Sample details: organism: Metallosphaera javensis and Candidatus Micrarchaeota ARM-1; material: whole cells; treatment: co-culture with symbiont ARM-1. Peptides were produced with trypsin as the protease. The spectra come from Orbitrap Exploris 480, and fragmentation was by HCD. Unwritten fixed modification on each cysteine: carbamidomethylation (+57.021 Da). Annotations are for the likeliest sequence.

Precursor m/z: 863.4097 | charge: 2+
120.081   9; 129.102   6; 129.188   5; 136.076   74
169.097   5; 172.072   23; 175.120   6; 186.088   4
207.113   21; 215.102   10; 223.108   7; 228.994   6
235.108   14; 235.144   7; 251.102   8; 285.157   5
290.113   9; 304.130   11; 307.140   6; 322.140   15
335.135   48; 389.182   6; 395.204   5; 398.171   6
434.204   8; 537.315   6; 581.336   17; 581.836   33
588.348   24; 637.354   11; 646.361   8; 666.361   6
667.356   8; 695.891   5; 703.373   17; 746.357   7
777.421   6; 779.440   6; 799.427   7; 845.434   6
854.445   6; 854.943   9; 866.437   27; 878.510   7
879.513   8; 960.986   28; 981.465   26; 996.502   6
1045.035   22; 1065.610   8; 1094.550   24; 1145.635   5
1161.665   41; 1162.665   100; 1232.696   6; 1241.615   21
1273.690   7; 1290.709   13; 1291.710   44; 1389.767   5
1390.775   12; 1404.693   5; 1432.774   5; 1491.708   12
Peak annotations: y5 (588.35), y6 +N[+0.9840] (703.37), y7 +Y (866.44), y8 +D (981.47), y9 +L (1094.55), y10 +F (1241.62), y11 +Y (1404.69), y12 +S (1491.71), y12++ (746.36), b2 +AY (235.11), b3 +S (322.14), y1-H2O (129.10), b3-H2O (304.13), a2 (207.11), int SYF (398.17), immonium F (120.08), immonium Y (136.08)
Possible peptides:
#1 AYSYFLDYN[+0.9840]GLRDK, 99%
Elemental formula: C80H112N18O25
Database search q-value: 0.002
Observed mass: 1724.805 Da